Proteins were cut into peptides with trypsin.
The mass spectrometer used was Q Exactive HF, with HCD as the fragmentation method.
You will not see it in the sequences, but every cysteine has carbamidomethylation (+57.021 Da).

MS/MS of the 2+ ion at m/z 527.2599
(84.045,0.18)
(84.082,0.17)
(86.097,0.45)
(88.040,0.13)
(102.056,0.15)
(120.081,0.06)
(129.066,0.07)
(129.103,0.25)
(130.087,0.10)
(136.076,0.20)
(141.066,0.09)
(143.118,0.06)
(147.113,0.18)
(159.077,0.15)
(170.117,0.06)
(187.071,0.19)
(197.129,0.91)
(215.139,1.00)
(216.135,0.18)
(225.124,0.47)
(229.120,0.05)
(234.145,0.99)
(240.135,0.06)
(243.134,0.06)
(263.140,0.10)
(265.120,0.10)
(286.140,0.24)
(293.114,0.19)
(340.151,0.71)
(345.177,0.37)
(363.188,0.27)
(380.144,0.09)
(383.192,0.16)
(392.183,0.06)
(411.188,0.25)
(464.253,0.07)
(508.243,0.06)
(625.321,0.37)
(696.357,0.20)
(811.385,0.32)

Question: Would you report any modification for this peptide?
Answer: Negative.

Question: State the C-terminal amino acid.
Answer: Lysine (K).

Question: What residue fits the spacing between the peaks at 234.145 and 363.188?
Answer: Gap: 129.043 | Match: glutamate (E) | Residue mass: 129.043

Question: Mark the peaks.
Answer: 84.05 (Imm-E-H2O) | 84.08 (Imm-K-NH3) | 86.10 (Imm-L/I) | 88.04 (Imm-D) | 102.06 (a1) | 129.10 (y1-H2O) | 130.09 (y1-NH3) | 136.08 (Imm-Y) | 147.11 (y1) | 159.08 (int(DA-CO)) | 187.07 (int(DA)) | 215.14 (a2) | 216.14 (y2-H2O) | 225.12 (b2-H2O) | 229.12 (int(LD)) | 234.15 (y2) | 243.13 (b2) | 263.14 (int(VY)) | 265.12 (int(YE-CO)) | 286.14 (int(DAV)) | 293.11 (int(YE)) | 340.15 (b3-H2O) | 345.18 (y3-H2O) | 363.19 (y3) | 380.14 (int(YES)) | 392.18 (int(VYE)) | 411.19 (b4-H2O) | 508.24 (y4-H2O) | 625.32 (y5) | 696.36 (y6) | 811.39 (y7)

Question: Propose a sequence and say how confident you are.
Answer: ELDAVYESK - 0.99

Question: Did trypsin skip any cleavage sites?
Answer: No, none.

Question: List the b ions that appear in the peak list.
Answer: b2.

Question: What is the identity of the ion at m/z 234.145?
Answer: The peak at m/z 234.145 is y2: the last 2 residues (SK), charge 1+.